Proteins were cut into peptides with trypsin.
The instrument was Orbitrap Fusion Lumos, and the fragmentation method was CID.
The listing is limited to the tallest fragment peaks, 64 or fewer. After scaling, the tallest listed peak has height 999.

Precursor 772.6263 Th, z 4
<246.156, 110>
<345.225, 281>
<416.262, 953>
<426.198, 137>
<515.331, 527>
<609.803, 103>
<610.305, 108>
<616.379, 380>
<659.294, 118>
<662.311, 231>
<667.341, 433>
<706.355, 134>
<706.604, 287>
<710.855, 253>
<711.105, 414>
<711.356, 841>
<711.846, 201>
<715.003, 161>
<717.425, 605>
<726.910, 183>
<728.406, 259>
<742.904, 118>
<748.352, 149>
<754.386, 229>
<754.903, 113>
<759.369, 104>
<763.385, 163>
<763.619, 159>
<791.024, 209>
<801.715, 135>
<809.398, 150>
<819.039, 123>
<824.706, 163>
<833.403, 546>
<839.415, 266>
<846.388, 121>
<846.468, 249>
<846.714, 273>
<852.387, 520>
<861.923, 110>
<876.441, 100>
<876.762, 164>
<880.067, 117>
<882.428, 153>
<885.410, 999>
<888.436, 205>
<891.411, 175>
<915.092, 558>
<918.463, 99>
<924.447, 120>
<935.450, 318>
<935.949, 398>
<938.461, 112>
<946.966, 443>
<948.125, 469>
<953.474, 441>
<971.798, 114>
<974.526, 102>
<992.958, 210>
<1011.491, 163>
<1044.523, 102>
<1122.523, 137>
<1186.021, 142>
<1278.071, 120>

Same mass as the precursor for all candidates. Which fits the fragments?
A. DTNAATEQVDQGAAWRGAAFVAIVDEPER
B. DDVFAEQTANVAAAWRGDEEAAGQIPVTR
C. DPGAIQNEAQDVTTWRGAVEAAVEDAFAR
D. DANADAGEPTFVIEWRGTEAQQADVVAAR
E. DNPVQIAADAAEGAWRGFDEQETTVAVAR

E, peptide DNPVQIAADAAEGAWRGFDEQETTVAVAR. Matched b and y ions by option: 0 for A, 0 for B, 1 for C, 3 for D and 22 for E.

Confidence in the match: almost certain, 99%
Fragment matches: 246.156 is y(2), 345.225 is y(3), 416.262 is y(4), 426.198 is b(4), 515.331 is y(5), 609.803 is y(11)++, 610.305 is y(11)++ isotope, 616.379 is y(6), 667.341 is b(6), 711.846 is y(13)++, 717.425 is y(7), 833.403 is b(16)++, 846.468 is y(8), 861.923 is b(17)++, 918.463 is y(16)++, 924.447 is b(9), 935.450 is b(18)++, 935.949 is b(18)++ isotope, 938.461 is y(17)-NH3++, 946.966 is y(17)++, 953.474 is y(27)+++, 974.526 is y(9), 992.958 is b(19)++, 1011.491 is y(18)++, 1186.021 is b(22)++, 1278.071 is b(24)-H2O++